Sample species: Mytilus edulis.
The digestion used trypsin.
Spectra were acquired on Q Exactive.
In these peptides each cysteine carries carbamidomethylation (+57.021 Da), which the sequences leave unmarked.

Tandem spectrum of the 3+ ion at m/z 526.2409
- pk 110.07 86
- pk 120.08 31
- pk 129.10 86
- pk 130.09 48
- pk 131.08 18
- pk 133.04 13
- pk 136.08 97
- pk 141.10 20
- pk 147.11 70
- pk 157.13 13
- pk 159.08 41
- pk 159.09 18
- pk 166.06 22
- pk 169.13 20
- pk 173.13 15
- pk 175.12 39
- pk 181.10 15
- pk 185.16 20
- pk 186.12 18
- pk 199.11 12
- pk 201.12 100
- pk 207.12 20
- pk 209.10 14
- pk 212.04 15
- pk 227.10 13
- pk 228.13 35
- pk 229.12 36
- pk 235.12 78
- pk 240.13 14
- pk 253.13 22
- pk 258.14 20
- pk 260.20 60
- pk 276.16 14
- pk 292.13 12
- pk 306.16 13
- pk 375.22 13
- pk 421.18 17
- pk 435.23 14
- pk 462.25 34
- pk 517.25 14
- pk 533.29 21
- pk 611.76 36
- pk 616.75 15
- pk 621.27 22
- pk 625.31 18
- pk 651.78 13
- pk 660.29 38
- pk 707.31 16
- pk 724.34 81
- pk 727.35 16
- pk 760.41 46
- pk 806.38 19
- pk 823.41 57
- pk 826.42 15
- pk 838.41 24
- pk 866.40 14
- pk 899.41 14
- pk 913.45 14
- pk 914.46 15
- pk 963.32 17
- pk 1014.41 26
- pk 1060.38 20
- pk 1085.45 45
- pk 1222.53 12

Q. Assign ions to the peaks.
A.
147.11  y1 +K
260.20  y2 +L
375.22  y3 +D
462.25  y4 +S
625.31  y5 +Y
1014.41  y8 +DCN
1085.45  y9 +A
1222.53  y10 +H
611.76  y10 2+
660.29  y11 2+ +P
159.08  b2 +TG
258.14  b3 +V
129.10  y1-H2O
130.09  y1-NH3
651.78  y11-NH3 2+
240.13  b3-H2O
131.08  a2
306.16  int PHA
421.18  int PHAD
110.07  imm(H)
133.04  imm(C(cam))
136.08  imm(Y)

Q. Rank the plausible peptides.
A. TGVPHADCNYSDLK
Certainty: almost certain
Close rivals: n/a

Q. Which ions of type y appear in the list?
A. y1, y2, y3, y4, y5, y8, y9, y10 and y11.